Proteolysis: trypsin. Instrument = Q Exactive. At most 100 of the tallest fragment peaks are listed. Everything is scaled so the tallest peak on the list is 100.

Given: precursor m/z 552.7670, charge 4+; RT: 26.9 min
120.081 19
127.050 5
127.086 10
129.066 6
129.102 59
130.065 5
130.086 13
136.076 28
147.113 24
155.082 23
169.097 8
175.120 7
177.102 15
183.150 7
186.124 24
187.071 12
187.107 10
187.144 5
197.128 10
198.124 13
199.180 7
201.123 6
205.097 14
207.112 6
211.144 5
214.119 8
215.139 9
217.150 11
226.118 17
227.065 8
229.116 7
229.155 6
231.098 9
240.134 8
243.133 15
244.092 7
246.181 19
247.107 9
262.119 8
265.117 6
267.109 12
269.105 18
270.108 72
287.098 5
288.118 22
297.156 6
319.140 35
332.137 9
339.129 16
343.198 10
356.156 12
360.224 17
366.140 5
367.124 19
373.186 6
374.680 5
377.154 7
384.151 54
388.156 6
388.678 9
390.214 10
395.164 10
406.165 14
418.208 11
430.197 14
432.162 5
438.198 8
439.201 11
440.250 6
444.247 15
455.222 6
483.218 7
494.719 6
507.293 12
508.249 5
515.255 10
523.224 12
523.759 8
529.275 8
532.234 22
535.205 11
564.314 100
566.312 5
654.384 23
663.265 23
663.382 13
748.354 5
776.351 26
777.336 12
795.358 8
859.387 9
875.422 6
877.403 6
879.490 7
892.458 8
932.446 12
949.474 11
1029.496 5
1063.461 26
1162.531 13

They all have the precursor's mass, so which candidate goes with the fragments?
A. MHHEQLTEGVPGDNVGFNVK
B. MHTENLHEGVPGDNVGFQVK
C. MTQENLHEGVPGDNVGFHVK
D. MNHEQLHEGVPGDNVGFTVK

Best fit: A
How many b and y ions does each candidate match? 20 for A, 3 for B, 3 for C and 2 for D.

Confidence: confident, 99%
Peaks accounted for:
m/z 120.081: imm. F
m/z 129.102: y1-H2O
m/z 130.086: y1-NH3
m/z 147.113: y1
m/z 229.155: y2-NH3
m/z 246.181: y2
m/z 269.105: b2
m/z 270.108: PGD internal
m/z 287.098: GDN internal
m/z 288.118: TEG internal
m/z 319.140: GFN internal
m/z 332.137: b5^2+
m/z 343.198: y3-NH3
m/z 360.224: y3
m/z 377.154: HEQ-H2O internal
m/z 384.151: PGDN internal
m/z 388.156: b3-H2O
m/z 388.678: b6^2+
m/z 395.164: HEQ internal
m/z 406.165: b3
m/z 418.208: NVGF internal
m/z 430.197: b7-H2O^2+
m/z 439.201: b7^2+
m/z 483.218: PGDNV internal
m/z 494.719: b8-H2O^2+
m/z 507.293: y4
m/z 508.249: HEQL internal
m/z 515.255: y10-NH3^2+
m/z 523.224: b9-H2O^2+
m/z 532.234: b9^2+
m/z 535.205: b4
m/z 564.314: y5
m/z 663.265: b5
m/z 663.382: y6
m/z 748.354: a6
m/z 776.351: b6
m/z 859.387: b7-H2O
m/z 875.422: y8-NH3
m/z 877.403: b7
m/z 892.458: y8
m/z 932.446: y9-NH3
m/z 949.474: y9
m/z 1029.496: y10-NH3
m/z 1063.461: b9
m/z 1162.531: b10